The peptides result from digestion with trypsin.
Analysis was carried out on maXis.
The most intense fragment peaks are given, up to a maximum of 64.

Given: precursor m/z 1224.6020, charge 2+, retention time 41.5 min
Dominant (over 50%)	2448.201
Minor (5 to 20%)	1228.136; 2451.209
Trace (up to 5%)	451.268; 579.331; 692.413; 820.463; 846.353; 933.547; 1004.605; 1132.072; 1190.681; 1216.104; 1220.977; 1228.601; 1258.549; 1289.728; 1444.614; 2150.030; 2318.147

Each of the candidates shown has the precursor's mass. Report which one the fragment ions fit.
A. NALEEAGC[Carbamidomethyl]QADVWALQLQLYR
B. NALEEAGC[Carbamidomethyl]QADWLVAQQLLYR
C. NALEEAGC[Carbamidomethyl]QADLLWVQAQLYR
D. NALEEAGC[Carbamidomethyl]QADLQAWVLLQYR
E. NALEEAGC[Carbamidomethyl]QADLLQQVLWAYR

NALEEAGC[Carbamidomethyl]QADVWALQLQLYR (A).

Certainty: very high
Peak assignments: y3 451.27, y4 579.33, y5 692.41, y6 820.46, y7 933.55, y8 1004.61, y9 1190.68, y10 1289.73, y18 2150.03, y19++ 1132.07, b12 1258.55, b13 1444.61, p-NH3++ 1216.10, p 2448.20